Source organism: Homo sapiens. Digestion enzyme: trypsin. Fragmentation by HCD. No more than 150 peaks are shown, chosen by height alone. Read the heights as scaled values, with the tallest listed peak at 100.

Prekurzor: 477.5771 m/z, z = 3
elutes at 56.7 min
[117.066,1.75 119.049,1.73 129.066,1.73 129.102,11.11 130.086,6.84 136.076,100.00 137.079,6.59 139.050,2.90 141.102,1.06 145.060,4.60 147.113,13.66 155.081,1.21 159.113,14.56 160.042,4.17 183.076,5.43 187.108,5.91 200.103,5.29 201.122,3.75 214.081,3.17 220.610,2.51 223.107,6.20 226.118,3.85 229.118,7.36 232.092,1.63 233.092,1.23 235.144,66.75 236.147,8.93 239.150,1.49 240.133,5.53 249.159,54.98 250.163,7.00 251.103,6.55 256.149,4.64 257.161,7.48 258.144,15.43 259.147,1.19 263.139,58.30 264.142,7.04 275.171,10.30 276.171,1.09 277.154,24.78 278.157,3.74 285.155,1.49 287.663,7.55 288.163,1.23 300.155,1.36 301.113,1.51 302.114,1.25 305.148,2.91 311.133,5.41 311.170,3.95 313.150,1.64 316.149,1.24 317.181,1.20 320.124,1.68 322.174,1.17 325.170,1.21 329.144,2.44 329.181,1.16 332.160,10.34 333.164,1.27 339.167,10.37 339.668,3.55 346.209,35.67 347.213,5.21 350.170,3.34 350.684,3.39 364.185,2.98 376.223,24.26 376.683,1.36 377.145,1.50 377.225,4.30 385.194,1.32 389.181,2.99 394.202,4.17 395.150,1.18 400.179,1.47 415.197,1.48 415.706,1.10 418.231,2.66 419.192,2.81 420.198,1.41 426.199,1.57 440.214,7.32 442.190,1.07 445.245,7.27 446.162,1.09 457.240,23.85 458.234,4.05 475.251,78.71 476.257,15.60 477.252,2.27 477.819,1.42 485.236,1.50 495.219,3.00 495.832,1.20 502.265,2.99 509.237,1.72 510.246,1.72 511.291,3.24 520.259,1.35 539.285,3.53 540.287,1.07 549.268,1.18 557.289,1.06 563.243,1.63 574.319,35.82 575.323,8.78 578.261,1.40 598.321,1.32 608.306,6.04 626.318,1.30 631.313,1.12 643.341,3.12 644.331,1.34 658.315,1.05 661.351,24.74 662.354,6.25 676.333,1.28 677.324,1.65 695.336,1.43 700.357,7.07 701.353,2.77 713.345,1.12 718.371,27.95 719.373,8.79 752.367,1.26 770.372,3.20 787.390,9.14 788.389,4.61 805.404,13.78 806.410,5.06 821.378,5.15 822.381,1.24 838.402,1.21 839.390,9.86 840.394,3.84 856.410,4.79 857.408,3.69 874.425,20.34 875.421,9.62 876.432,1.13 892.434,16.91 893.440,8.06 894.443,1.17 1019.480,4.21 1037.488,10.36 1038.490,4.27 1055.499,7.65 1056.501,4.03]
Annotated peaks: 117.07 -> int SG-CO, 129.10 -> y1-H2O, 130.09 -> y1-NH3, 136.08 -> Y immonium, 137.08 -> Y immonium isotope, 145.06 -> int SG, 147.11 -> y1, 159.11 -> int SV-CO, 187.11 -> int SV, 200.10 -> int AQ, 201.12 -> int VE-CO, 214.08 -> int SSG-H2O, 223.11 -> int YS-CO, 229.12 -> int VE, 232.09 -> int SSG, 233.09 -> int YS-H2O, 235.14 -> a2, 236.15 -> a2 isotope, 249.16 -> int YI-CO, 250.16 -> int YI-CO isotope, 251.10 -> int YS, 257.16 -> y2-H2O, 258.14 -> y2-NH3, 259.15 -> y2-NH3 isotope, 263.14 -> b2, 264.14 -> b2 isotope, 275.17 -> y2, 277.15 -> int YI, 278.16 -> int YI isotope, 287.66 -> y5^2, 288.16 -> y5^2 isotope, 300.16 -> int VEA, 311.13 -> int EAQ-H2O, 316.15 -> int SVE, 322.17 -> y6-H2O^2, 329.14 -> int EAQ, 329.18 -> y3-NH3, 346.21 -> y3, 347.21 -> y3 isotope, 350.68 -> y7-H2O^2, 364.19 -> int IYS, 376.22 -> b3, 377.23 -> b3 isotope, 394.20 -> y8-H2O^2, 440.21 -> int YIY, 457.24 -> y4-H2O, 475.25 -> y4, 476.26 -> y4 isotope, 511.29 -> a4, 539.29 -> b4, 540.29 -> b4 isotope, 557.29 -> y5-NH3, 574.32 -> y5, 575.32 -> y5 isotope, 598.32 -> a5, 608.31 -> b5-H2O, 626.32 -> b5, 643.34 -> y6-H2O, 661.35 -> y6, 662.35 -> y6 isotope, 695.34 -> b6-H2O, 700.36 -> y7-H2O, 713.35 -> b6, 718.37 -> y7, 719.37 -> y7 isotope, 752.37 -> b7-H2O, 770.37 -> b7, 787.39 -> y8-H2O, 788.39 -> y8-H2O isotope, 805.40 -> y8, 806.41 -> y8 isotope, 839.39 -> b8-H2O, 840.39 -> b8-H2O isotope, 874.43 -> y9-H2O, 875.42 -> y9-H2O isotope, 876.43 -> y9-H2O 2nd isotope, 892.43 -> y9, 893.44 -> y9 isotope, 894.44 -> y9 2nd isotope, 1037.49 -> y10-H2O, 1038.49 -> y10-H2O isotope, 1055.50 -> y10, 1056.50 -> y10 isotope
Candidates, best first:
#1 VYIYSSGSVEAQK 99%
Modifications: none
Precursor error: +0.4 ppm
Explained intensity: 85%
Protein: Enolase-phosphatase E1 (ENOPH1, Q9UHY7)
Position in protein: 149-161
Order not shown by the fragments: V1-Y2